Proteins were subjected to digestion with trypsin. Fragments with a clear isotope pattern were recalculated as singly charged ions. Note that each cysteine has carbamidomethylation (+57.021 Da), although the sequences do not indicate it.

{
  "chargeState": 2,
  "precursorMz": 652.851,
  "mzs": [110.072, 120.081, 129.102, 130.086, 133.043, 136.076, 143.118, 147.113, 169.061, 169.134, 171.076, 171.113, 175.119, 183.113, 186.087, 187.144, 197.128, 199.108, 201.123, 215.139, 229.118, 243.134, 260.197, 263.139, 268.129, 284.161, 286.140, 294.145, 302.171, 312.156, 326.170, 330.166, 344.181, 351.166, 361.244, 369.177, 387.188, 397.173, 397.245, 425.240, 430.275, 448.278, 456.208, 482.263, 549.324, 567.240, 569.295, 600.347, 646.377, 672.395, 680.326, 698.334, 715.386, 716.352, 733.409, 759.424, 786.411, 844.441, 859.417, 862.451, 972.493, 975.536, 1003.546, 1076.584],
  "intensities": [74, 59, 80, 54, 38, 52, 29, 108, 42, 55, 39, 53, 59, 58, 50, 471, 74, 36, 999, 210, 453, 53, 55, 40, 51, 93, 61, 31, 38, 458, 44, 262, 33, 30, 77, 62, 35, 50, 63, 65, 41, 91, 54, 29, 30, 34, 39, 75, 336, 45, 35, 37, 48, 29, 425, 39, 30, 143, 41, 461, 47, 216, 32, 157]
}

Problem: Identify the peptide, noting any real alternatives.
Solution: DLTLESPTSTLK
Match probability: 0.99
Competing matches: nothing close

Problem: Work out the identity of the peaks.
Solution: 129.102 = y1-H2O | 130.086 = y1-NH3 | 147.113 = y1 | 171.113 = internal PT-CO | 187.144 = internal LT-CO | 197.128 = internal LT-H2O | 199.108 = internal PT | 201.123 = a2 | 215.139 = internal LT | 229.118 = b2 | 243.134 = internal LE | 260.197 = y2 | 268.129 = internal SPT-H2O | 286.140 = internal SPT | 302.171 = a3 | 312.156 = b3-H2O | 326.170 = internal TLE-H2O | 330.166 = b3 | 344.181 = internal TLE | 361.244 = y3 | 387.188 = internal PTST | 425.240 = b4-H2O | 448.278 = y4 | 549.324 = y5 | 646.377 = y6 | 733.409 = y7 | 844.441 = y8-H2O | 862.451 = y8 | 975.536 = y9 | 1076.584 = y10

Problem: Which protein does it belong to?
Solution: FAS-associated factor 1 isoform X1 (LOC118265774, A0A9R0DPV7, Spodoptera frugiperda), residues 619 to 630 (not unique: other genes encoding it, 1).

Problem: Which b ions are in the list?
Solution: b2 and b3.